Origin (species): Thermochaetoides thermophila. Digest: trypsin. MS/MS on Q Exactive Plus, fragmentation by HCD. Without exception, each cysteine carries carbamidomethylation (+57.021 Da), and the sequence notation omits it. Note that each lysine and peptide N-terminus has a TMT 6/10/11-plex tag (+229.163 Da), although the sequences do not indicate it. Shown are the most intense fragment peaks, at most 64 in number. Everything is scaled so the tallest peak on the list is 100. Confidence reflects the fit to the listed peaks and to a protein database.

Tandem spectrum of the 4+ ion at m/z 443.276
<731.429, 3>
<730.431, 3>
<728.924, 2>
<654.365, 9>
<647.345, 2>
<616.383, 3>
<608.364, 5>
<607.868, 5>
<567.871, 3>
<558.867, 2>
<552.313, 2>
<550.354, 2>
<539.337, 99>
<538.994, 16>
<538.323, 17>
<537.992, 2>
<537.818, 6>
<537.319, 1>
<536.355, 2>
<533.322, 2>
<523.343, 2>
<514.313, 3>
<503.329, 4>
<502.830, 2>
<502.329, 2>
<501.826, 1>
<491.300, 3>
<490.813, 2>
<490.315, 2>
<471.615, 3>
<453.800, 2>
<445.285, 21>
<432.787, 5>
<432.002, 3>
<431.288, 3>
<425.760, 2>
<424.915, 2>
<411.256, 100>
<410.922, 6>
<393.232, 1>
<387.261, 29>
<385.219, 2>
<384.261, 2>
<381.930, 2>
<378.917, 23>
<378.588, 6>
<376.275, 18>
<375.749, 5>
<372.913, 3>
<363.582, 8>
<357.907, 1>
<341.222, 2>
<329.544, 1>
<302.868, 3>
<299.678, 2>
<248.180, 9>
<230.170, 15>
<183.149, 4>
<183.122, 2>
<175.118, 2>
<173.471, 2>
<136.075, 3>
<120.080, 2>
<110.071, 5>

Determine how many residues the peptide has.
Peptide length = 8 residues.

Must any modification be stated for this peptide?
Yes. To be listed: deamidation on N6.

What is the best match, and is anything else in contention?
YKRPIN(+0.98)YK
Estimated probability: 0.99

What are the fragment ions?
411.256 b6 3+; 539.337 y2; 445.285 b3-NH3 2+; 376.275 y1; 230.170 tag ion; 654.365 y3; 375.749 b2 2+; 608.364 b6-NH3 2+ iso1; 607.868 b6-NH3 2+; 616.383 b6 2+; 136.075 Y immonium; 372.913 b5 3+; 302.868 b3 3+; 558.867 b5 2+; 453.800 b3 2+; 550.354 b5-NH3 2+; 502.329 b4 2+; 393.232 b1

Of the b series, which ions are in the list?
b1, b2, b3, b4, b5 and b6.